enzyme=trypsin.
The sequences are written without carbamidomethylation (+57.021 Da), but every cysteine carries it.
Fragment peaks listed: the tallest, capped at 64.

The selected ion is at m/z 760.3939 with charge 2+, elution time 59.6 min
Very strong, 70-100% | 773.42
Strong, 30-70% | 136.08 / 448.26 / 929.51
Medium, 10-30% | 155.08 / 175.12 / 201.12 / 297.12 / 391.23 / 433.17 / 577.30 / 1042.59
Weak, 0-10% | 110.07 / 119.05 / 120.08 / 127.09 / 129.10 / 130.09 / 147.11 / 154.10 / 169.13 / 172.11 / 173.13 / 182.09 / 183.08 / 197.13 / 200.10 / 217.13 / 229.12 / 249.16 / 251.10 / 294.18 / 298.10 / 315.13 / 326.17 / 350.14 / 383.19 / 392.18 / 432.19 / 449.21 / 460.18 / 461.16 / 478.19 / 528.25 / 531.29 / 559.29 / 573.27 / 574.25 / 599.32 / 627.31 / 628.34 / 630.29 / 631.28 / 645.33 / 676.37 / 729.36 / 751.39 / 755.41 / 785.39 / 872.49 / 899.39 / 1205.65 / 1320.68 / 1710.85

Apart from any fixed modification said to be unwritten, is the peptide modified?
No.

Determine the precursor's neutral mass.
1518.773 Da = 2 × (m/z − 1.00728).

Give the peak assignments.
y1+ +K at 147.11, y2+ +F at 294.18, y3+ +P at 391.23, y4+ +G at 448.26, y5+ +E at 577.30, y6+ +V at 676.37, y7+ +P at 773.42, y8+ +V at 872.49, y9+ +G at 929.51, y10+ +L at 1042.59, y11+ +Y at 1205.65, y12+ +D at 1320.68, b2+ +QA at 200.10, b3+ +D at 315.13, b4+ +Y at 478.19, y1-H2O+ at 129.10, y1-NH3+ at 130.09, y5-H2O+ at 559.29, y7-H2O+ at 755.41, b2-H2O+ at 182.09, b2-NH3+ at 183.08, b3-H2O+ at 297.12, b3-NH3+ at 298.10, b4-H2O+ at 460.18, b4-NH3+ at 461.16, b5-H2O+ at 573.27, b5-NH3+ at 574.25, b6-H2O+ at 630.29, b6-NH3+ at 631.28, b7-H2O+ at 729.36, a2+ at 172.11, parent-H2O++ at 751.39, internal GP-CO at 127.09, internal GP at 155.08, internal VP-CO at 169.13, internal VP at 197.13, internal VE-CO at 201.12, internal VE at 229.12, internal PVE at 326.17, internal ADY at 350.14, internal PVEG at 383.19, internal DYL at 392.18, internal DYLG at 449.21, internal PVEGPF at 627.31, imm. F at 120.08, imm. Y at 136.08

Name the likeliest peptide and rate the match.
QADYLGVPVEGPFK
Confidence in the match: confident

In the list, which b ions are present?
b2, b3 and b4.

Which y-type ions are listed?
y1, y2, y3, y4, y5, y6, y7, y8, y9, y10, y11 and y12.

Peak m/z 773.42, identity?
mz=773.42; ion=y7+; description=the last 7 residues (PVEGPFK), charge 1+